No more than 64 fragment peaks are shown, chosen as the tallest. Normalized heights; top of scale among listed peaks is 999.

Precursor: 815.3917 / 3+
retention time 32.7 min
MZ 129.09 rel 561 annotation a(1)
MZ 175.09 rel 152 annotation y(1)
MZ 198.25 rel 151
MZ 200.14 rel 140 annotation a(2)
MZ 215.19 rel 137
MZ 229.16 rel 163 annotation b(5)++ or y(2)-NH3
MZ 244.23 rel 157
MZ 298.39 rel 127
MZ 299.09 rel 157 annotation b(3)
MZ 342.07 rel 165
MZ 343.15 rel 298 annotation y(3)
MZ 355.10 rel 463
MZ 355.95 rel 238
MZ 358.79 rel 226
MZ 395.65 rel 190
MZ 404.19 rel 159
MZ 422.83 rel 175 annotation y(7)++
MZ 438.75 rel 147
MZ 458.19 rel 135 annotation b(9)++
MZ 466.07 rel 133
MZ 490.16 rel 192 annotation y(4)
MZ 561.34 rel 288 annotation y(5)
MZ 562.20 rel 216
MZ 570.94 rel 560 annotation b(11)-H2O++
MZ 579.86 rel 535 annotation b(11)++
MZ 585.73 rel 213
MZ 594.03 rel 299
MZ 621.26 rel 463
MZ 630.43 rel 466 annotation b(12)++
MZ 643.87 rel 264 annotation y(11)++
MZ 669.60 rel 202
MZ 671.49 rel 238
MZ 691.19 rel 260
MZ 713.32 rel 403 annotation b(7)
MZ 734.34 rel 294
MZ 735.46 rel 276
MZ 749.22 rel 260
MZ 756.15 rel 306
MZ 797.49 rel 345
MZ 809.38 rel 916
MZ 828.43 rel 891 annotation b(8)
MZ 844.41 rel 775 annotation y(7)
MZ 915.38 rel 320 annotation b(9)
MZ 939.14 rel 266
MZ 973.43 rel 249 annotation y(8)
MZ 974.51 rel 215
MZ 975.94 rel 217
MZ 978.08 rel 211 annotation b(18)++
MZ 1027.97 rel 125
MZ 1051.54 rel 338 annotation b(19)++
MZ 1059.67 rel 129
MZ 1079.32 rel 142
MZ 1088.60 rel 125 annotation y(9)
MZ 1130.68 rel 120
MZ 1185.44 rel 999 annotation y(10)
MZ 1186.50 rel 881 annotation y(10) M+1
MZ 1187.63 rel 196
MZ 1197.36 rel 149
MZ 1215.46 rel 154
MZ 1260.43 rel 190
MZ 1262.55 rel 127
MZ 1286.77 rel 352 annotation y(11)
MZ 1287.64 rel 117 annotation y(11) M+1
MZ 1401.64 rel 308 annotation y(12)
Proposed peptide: RAAASQQDSKDTPDEPWAFPAR
Assignment confidence: very high, 99%
PTMs: none; Formula: C105H158N32O36; Theoretical neutral mass: 2443.1516 Da; Residues whose order the peaks leave open: R1-A3, A4-Q7, P16-W17, P20-A21

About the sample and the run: Organism of origin: Xenopus laevis. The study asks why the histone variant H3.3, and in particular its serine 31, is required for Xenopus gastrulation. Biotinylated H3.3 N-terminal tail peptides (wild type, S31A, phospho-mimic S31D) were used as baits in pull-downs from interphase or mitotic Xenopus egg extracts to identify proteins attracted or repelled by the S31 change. Sample conditions: material: egg extract; extract: biotinylated H3.3 N-terminal tail peptide pull-down, streptavidin beads. Peptides were produced with trypsin as the protease. How were the spectra acquired? On Orbitrap Fusion, using HCD. Fragment m/z values are accurate only to about 0.5.